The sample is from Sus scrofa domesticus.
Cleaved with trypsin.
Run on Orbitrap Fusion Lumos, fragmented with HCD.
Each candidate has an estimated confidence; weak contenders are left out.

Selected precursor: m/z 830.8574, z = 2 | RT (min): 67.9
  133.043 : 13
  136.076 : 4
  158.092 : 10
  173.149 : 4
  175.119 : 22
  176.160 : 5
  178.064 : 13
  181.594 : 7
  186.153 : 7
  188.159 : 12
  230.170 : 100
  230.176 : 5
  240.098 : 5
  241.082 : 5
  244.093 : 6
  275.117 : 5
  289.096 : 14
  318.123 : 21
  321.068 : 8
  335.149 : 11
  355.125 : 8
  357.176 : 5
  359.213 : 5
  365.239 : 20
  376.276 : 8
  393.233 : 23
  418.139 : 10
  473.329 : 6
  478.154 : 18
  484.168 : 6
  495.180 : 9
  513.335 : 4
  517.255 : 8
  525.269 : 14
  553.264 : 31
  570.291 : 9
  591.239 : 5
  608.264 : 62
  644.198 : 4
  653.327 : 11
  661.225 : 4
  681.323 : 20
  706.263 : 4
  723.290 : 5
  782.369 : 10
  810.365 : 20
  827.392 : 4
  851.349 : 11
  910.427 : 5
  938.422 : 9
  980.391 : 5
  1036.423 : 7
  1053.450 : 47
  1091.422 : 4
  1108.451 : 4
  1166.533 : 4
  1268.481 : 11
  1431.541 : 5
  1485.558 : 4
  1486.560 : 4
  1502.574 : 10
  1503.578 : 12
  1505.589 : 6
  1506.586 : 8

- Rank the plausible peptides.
  [TMT6plex]-YC[Carbamidomethyl]QEQDLC[Carbamidomethyl]C[Carbamidomethyl]R
Reliability: 0.99

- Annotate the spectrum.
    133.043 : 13 [immonium C(cam)]
  136.076 : 4 [immonium Y]
  158.092 : 10 [y(1)-NH3]
  173.149 : 4 [none]
  175.119 : 22 [y(1)]
  176.160 : 5 [none]
  178.064 : 13 [none]
  181.594 : 7 [none]
  186.153 : 7 [none]
  188.159 : 12 [none]
  230.170 : 100 [intact tag]
  230.176 : 5 [none]
  240.098 : 5 [none]
  241.082 : 5 [none]
  244.093 : 6 [internal-QD]
  275.117 : 5 [none]
  289.096 : 14 [internal-C[Carbamidomethyl]Q]
  318.123 : 21 [y(2)-NH3]
  321.068 : 8 [internal-C[Carbamidomethyl]C[Carbamidomethyl]]
  335.149 : 11 [y(2)]
  355.125 : 8 [none]
  357.176 : 5 [internal-QDL]
  359.213 : 5 [none]
  365.239 : 20 [a(1)]
  376.276 : 8 [none]
  393.233 : 23 [b(1)]
  418.139 : 10 [internal-C[Carbamidomethyl]QE]
  473.329 : 6 [none]
  478.154 : 18 [y(3)-NH3]
  484.168 : 6 [none]
  495.180 : 9 [y(3)]
  513.335 : 4 [none]
  517.255 : 8 [none]
  525.269 : 14 [a(2)]
  553.264 : 31 [b(2)]
  570.291 : 9 [none]
  591.239 : 5 [y(4)-NH3]
  608.264 : 62 [y(4)]
  644.198 : 4 [none]
  653.327 : 11 [a(3)]
  661.225 : 4 [none]
  681.323 : 20 [b(3)]
  706.263 : 4 [y(5)-NH3]
  723.290 : 5 [y(5)]
  782.369 : 10 [a(4)]
  810.365 : 20 [b(4)]
  827.392 : 4 [none]
  851.349 : 11 [y(6)]
  910.427 : 5 [a(5)]
  938.422 : 9 [b(5)]
  980.391 : 5 [y(7)]
  1036.423 : 7 [b(6)-NH3]
  1053.450 : 47 [b(6)]
  1091.422 : 4 [y(8)-NH3]
  1108.451 : 4 [y(8)]
  1166.533 : 4 [b(7)]
  1268.481 : 11 [y(9)]
  1431.541 : 5 [none]
  1485.558 : 4 [none]
  1486.560 : 4 [none]
  1502.574 : 10 [none]
  1503.578 : 12 [none]
  1505.589 : 6 [none]
  1506.586 : 8 [none]